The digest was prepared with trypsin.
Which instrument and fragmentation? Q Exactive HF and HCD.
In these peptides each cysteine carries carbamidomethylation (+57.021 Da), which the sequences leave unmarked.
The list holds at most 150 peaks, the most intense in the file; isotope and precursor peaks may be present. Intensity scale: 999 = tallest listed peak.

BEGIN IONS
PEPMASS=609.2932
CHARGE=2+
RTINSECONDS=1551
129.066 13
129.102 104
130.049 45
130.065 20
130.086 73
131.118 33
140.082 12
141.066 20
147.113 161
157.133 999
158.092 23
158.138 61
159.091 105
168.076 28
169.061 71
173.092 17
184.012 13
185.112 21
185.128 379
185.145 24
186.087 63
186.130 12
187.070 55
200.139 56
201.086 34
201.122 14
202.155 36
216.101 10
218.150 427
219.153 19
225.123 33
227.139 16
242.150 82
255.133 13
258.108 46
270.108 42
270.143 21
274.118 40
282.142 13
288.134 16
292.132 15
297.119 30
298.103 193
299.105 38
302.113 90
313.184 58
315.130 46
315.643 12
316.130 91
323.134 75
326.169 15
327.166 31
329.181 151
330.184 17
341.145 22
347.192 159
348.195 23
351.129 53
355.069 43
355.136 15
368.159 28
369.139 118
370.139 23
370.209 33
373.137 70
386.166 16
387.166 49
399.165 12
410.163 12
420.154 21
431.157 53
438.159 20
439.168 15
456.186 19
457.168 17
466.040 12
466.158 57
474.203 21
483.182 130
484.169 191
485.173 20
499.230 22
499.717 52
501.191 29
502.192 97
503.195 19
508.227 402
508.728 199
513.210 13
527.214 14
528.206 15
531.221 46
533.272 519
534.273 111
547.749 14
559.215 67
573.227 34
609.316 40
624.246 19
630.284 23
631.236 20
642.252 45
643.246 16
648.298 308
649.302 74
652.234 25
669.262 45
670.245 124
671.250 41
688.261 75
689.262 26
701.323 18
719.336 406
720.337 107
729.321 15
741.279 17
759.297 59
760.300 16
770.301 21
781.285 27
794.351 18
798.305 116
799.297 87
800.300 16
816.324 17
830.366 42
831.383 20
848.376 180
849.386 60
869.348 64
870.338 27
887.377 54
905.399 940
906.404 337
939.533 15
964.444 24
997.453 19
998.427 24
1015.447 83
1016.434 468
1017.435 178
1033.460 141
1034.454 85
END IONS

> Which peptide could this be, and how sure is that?
#1 ALQGEADWEAK	99%

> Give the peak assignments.
129.102 (y1-H2O); 130.086 (y1-NH3); 147.113 (y1); 157.133 (a2); 158.092 (internal-QG-CO); 158.138 (a2 iso1); 159.091 (imm W); 169.061 (internal-GE-H2O); 173.092 (internal-EA-CO); 185.128 (b2); 186.087 (internal-QG); 186.130 (b2 iso1); 187.070 (internal-GE); 200.139 (y2-H2O); 201.086 (internal-EA); 201.122 (y2-NH3); 218.150 (y2); 219.153 (y2 iso1); 242.150 (internal-LQ); 258.108 (internal-GEA); 274.118 (internal-DW-CO); 288.134 (internal-WE-CO); 297.119 (internal-QGE-H2O); 302.113 (internal-DW); 313.184 (b3); 315.130 (internal-QGE); 315.643 (y5-H2O++); 316.130 (internal-WE); 329.181 (y3-H2O); 330.184 (y3-H2O iso1); 347.192 (y3); 348.195 (y3 iso1); 370.209 (b4); 373.137 (internal-GEAD); 386.166 (internal-QGEA); 387.166 (internal-WEA); 431.157 (internal-DWE); 502.192 (internal-EADW); 503.195 (internal-EADW iso1); 508.227 (y9-H2O++); 508.728 (y9-H2O++ iso1); 533.272 (y4); 534.273 (y4 iso1); 630.284 (y5-H2O); 648.298 (y5); 649.302 (y5 iso1); 701.323 (y6-H2O); 719.336 (y6); 720.337 (y6 iso1); 830.366 (y7-H2O); 848.376 (y7); 849.386 (y7 iso1); 905.399 (y8); 906.404 (y8 iso1); 1015.447 (y9-H2O); 1016.434 (y9-NH3); 1017.435 (y9-NH3 iso1); 1033.460 (y9)

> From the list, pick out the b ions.
b2, b3 and b4.